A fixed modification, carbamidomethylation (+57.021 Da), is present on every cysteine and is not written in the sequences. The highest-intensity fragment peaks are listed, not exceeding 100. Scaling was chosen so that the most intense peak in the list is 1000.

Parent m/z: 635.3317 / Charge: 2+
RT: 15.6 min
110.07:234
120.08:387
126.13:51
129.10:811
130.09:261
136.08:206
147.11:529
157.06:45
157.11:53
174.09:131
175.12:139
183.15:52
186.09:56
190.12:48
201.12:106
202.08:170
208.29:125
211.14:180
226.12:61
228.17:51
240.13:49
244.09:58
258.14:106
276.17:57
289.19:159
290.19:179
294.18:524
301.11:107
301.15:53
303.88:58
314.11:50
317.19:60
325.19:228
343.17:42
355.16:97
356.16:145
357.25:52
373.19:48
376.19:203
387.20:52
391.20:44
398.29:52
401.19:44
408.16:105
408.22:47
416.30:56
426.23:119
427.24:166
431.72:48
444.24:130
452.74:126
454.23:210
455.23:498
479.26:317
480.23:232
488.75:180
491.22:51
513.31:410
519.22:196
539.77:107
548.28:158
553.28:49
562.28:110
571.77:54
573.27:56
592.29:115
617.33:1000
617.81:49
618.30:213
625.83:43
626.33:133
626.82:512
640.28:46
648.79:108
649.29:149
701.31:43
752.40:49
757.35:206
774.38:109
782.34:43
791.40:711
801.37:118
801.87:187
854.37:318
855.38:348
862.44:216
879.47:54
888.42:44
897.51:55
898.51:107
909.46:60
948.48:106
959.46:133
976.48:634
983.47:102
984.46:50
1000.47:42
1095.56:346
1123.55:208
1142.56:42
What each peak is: y1 +K (147.11), y2 +F (294.18), y3 +N (408.22), y4 +A (479.26), y6 +YD (757.35), y8 +KD (1000.47), b3 +RIK (398.29), b4 +D (513.31), b6 +YD (791.40), b7 +A (862.44), b7²⁺ (431.72), b8 +N (976.48), b8²⁺ (488.75), b9 +F (1123.55), b9²⁺ (562.28), y1-H2O (129.10), y1-NH3 (130.09), y2-H2O (276.17), y3-NH3 (391.20), y7-H2O (854.37), b6-NH3 (774.38), b6-H2O²⁺ (387.20), b8-NH3 (959.46), b8-NH3²⁺ (480.23), a8 (948.48), a9 (1095.56), parent-H2O²⁺ (626.33), parent-NH3²⁺ (626.82), int AN (186.09), int DAN (301.11), Imm-F (120.08), Imm-Y (136.08), y7-H2O+i (855.38)
Peptide call: RIKDYDANFK
Assignment confidence: very strong, 99%
Modified residues: none
Chemical formula: C57H88N16O17
Calculated monoisotopic mass: 1268.6513 Da
Share of listed intensity explained: 52%
Bond coverage: 7 of 9
Order not fixed by the main ion series: R1-I2, Y5-D6

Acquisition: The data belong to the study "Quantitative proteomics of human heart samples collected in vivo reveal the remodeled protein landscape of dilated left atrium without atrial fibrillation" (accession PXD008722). This sample is of Homo sapiens origin. Sample conditions: material: right atrium biopsy; clinical group: mitral valve regurgitation; fraction: 3. Cleaved with trypsin. Instrument used: Q Exactive. Fragmentation used: HCD.